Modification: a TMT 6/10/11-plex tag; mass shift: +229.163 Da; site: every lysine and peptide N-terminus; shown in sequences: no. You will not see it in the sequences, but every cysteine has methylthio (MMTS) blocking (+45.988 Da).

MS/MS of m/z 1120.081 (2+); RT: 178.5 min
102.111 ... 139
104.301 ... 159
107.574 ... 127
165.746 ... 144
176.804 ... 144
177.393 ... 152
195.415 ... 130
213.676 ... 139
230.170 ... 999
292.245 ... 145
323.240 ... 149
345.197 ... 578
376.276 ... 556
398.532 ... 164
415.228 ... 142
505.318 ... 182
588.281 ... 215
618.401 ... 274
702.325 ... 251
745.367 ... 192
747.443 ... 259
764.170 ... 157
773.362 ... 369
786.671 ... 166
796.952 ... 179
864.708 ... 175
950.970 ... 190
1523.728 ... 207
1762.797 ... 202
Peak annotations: intact tag 230.170; b1 345.197; y1 376.276; y2 505.318; b3 588.281; y3 618.401; b4 702.325; a5 745.367; y4 747.443; b5 773.362
First choice: DNENAINEYSLELEK (almost certain, 99%)
Monoisotopic mass: 2238.1422 Da
Cleavages seen: 8 of 14
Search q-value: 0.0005
Protein: Fibrinogen beta chain (FGB, G1T0W8)
Protein's organism: Oryctolagus cuniculus
Measured neutral mass: 2238.147 Da
Stretches of unproven order: N2-E3, I6-L11

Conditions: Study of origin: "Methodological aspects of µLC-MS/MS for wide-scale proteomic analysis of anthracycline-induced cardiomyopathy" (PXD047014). The material is from Oryctolagus cuniculus. The proteins had been digested by trypsin. Mass spectrometer: Q Exactive. Fragmentation method: HCD.